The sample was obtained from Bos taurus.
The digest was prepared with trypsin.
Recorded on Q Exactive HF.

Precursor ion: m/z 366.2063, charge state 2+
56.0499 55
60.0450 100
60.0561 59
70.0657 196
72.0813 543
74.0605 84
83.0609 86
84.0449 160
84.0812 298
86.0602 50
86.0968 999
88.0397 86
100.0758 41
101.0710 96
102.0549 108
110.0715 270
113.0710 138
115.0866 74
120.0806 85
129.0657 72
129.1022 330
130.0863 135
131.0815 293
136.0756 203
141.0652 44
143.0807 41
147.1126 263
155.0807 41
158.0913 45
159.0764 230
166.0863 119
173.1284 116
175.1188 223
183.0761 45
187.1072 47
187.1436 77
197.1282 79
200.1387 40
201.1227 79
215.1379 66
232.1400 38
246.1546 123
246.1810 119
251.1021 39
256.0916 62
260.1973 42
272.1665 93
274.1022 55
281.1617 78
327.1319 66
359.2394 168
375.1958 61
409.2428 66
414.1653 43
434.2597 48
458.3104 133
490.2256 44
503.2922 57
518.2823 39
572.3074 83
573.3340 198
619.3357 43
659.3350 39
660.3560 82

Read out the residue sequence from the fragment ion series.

Precursor m/z 366.2063, charge 2+, neutral mass 730.398 Da.

y series, C-terminal end first, starting from the mass of water plus a proton (19.018):
y1 175.1188: +156.1010 = R
y2 246.1546: +71.0358 = A
y3 359.2394: +113.0848 = L/I
y4 458.3104: +99.0710 = V
y5 573.3340: +115.0236 = D
y6 660.3560: +87.0220 = S
MH+ - last y ion: 71.05 = A

The b series is read from the N-terminus and starts from a proton (1.007):
b2 159.0764: +158.0691 = tentatively A + S, or G + T, order unknown
b3 274.1022: +115.0258 = D

The peptide that matches is ASDVLAR, with a calculated mass of 730.397 Da. Caveat: nothing in these steps tells L from I.

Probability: 99%
Explained peaks: 86.0968 imm. L/I | 72.0813 imm. V | 131.0815 a2 | 159.0764 b2 | 175.1188 y1 | 573.3340 y5 | 359.2394 y3 | 458.3104 y4 | 246.1546 y2 | 60.0450 imm. S | 88.0397 imm. D | 660.3560 y6 | 256.0916 b3-H2O | 274.1022 b3 | 158.0913 y1-NH3 | 141.0652 b2-H2O